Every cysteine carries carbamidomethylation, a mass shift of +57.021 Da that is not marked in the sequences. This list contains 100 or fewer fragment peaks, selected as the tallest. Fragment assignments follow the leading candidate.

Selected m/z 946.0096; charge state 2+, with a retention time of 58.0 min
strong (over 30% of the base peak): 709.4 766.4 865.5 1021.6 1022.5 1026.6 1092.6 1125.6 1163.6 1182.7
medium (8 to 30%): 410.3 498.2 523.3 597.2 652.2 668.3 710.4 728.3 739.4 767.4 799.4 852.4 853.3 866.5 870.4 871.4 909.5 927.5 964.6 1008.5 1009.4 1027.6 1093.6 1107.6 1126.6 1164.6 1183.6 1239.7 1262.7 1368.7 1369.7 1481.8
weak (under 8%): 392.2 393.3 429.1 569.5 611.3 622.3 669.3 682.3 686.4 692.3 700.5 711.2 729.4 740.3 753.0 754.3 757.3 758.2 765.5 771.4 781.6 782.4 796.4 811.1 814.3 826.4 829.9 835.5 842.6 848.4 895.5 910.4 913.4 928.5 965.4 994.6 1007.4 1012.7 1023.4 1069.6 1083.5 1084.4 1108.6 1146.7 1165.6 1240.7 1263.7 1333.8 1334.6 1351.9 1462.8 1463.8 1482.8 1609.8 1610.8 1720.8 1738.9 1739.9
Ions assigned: 392.2 = y3-H2O | 410.3 = y3 | 429.1 = b4 | 523.3 = y4 | 611.3 = b6-H2O | 652.2 = y5 | 692.3 = y6-NH3 | 700.5 = a7 | 709.4 = y6 | 728.3 = b7 | 729.4 = b7 M+1 | 766.4 = y7 | 767.4 = y7 M+1 | 771.4 = a8 | 781.6 = b8-H2O | 796.4 = y16^2 | 799.4 = b8 | 848.4 = y8-NH3 | 852.4 = b9-H2O | 853.3 = b9-H2O M+1 | 865.5 = y8 | 866.5 = y8 M+1 | 870.4 = b9 | 871.4 = b9 M+1 | 909.5 = b10-H2O | 910.4 = b10-H2O M+1 | 927.5 = b10 | 928.5 = b10 M+1 | 964.6 = y9 | 965.4 = y9 M+1 | 1008.5 = b11-H2O | 1021.6 = y10 | 1022.5 = y10 M+1 | 1026.6 = b11 | 1027.6 = b11 M+1 | 1092.6 = y11 | 1093.6 = y11 M+1 | 1107.6 = b12-H2O | 1108.6 = b12-H2O M+1 | 1125.6 = b12 | 1126.6 = b12 M+1 | 1146.7 = y12-NH3 | 1163.6 = y12 | 1164.6 = y12 M+1 | 1182.7 = b13 | 1183.6 = b13 M+1 | 1239.7 = b14 | 1240.7 = b14 M+1 | 1262.7 = y13 | 1263.7 = y13 M+1 | 1333.8 = y14 | 1334.6 = y14 M+1 | 1368.7 = b15 | 1369.7 = b15 M+1 | 1462.8 = y15 | 1463.8 = b16-H2O | 1481.8 = b16 | 1482.8 = b16 M+1 | 1609.8 = b17 | 1610.8 = b17 M+1 | 1738.9 = b18 | 1739.9 = b18 M+1
Proposed peptide: LSVEEAVAAGVVGGEIQEK(+6.02) (99%)
Modifications: a heavy SILAC label on K19; Precursor mass error: +0.3 ppm; Share of listed intensity explained: 85%; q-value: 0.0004; Protein: Epiplakin (Eppk1, Q8R0W0); Taxon: Mus musculus; Precursor neutral mass: 1890.005 Da; Order taken from the database: L1-V3

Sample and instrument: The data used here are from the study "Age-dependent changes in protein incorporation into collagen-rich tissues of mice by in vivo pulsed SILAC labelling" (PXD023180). In terms of species, the sample is from Mus musculus. Experimental condition: treatment: pulsed SILAC heavy lysine diet. Proteins were subjected to digestion with trypsin. The experiment used CID for fragmentation. The fragment scans are low resolution (about ±0.5 m/z).